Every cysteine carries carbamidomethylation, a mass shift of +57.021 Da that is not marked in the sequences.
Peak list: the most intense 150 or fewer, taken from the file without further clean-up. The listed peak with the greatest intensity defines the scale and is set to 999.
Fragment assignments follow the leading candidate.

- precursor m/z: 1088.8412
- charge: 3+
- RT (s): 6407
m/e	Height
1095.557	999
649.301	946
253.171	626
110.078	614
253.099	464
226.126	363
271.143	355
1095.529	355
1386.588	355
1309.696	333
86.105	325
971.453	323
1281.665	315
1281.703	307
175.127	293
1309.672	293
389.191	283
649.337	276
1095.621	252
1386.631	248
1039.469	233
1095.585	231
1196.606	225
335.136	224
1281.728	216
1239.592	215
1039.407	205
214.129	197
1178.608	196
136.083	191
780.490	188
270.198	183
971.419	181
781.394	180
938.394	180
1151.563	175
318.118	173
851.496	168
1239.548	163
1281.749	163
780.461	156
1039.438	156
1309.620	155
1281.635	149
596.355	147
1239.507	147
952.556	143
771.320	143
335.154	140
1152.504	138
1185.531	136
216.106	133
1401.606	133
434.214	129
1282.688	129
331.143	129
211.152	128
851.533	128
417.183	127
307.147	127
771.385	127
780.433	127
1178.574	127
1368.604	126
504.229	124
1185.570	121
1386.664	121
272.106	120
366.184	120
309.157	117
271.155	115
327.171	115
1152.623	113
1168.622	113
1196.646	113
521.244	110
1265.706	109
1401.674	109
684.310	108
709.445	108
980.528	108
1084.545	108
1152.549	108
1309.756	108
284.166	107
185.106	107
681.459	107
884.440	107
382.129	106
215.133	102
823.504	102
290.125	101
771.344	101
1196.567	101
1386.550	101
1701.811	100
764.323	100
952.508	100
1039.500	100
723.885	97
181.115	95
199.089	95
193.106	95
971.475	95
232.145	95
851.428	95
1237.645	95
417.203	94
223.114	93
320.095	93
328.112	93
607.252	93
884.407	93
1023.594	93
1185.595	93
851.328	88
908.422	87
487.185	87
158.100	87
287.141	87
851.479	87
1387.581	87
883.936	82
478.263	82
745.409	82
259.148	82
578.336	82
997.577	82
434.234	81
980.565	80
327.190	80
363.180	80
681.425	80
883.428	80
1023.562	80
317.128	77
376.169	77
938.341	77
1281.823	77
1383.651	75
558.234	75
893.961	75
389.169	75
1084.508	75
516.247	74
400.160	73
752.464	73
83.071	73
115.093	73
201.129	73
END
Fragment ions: y2 at 232.145, y3 at 363.180, y4 at 434.214, y6 at 649.301, y7 at 764.323, y8 at 851.328, y9 at 938.394, y10 at 1039.438, y11 at 1152.549, y12 at 1239.548, y13 at 1386.631, b2 at 270.198, b5 at 596.355, b6 at 709.445, b7 at 780.461, b8 at 851.496, b9 at 980.528, b10 at 1095.585, b11 at 1196.646, b12 at 1309.696, b13^2+ at 723.885, b14^2+ at 781.394, b16^2+ at 883.428, y2-H2O at 214.129, y4-NH3 at 417.183, y13-H2O at 1368.604, b2-NH3 at 253.171, b3-H2O^2+ at 175.127, b4-NH3 at 478.263, b5-H2O at 578.336, b11-H2O at 1178.608, a6 at 681.425, a7 at 752.464, a8 at 823.504, a9 at 952.556, a11 at 1168.622, a12 at 1281.703, int. QAM at 331.143, b16^2+ 13C at 883.936, b16^2+ 13C2 at 884.440
Candidate: IRPQTIAAEDTLHDM(ox)GIFSITSSDSQAMGR (prob. 99%)
Mods: oxidation on M15 | Chemical formula: C136H222N40O49S2 | Explained intensity: 30% | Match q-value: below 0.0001 | Source protein: Urease subunit beta (ureB, P69996) | Neutral mass: 3263.502 Da | Order taken from the database: I1-R2, P3-T5, M15-G16, S25-Q26, G29-R30

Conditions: Protease used: trypsin.